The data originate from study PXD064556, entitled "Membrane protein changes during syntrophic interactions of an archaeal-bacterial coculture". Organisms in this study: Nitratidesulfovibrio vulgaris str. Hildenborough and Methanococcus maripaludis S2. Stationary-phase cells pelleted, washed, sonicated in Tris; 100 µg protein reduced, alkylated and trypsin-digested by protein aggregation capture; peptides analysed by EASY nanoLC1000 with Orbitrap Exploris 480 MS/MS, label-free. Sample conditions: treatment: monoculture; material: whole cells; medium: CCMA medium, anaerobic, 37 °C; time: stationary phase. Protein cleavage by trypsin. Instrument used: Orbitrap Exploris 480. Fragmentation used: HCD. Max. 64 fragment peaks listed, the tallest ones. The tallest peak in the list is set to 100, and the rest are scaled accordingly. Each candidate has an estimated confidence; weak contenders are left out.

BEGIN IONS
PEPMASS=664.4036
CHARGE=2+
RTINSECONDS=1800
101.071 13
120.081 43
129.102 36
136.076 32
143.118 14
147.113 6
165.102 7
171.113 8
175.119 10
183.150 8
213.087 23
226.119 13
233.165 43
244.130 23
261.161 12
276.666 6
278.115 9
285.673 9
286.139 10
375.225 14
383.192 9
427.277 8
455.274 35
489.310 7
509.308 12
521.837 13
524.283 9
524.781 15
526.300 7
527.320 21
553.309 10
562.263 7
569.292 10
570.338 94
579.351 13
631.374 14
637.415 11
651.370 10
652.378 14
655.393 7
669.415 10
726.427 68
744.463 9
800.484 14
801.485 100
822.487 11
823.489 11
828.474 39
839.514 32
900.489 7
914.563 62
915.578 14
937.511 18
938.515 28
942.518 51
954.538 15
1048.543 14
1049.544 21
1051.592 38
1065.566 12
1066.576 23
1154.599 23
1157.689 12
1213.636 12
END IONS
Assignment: GIDKLGIETIIR
Estimated confidence: firm, 99%
Not ruled out: none in contention
Error: +4.2 ppm | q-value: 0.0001 | Neutral mass: 1326.793 Da | Order taken from the database: G1-I2, E8-I11
Peak identities: y1 at 175.119 | y5 at 631.374 | y6 at 744.463 | y7 at 801.485 | y8 at 914.563 | y9^2+ at 521.837 | y10 at 1157.689 | y10^2+ at 579.351 | b2 at 171.113 | b3 at 286.139 | b5 at 527.320 | y10-18^2+ at 570.338 | b5-18 at 509.308 | a2 at 143.118 | parent-18^2+ at 655.393
Another precursor seems to contribute: RQGIPLYNPDIGVPLGQR, charge 3, m/z 665.04; its peaks: b4 at 455.274 | y7 at 726.427 | b7 at 828.474 | y8 at 839.514 | b8 at 942.518 | y9 at 954.538 | y10 at 1051.592 | b10 at 1154.599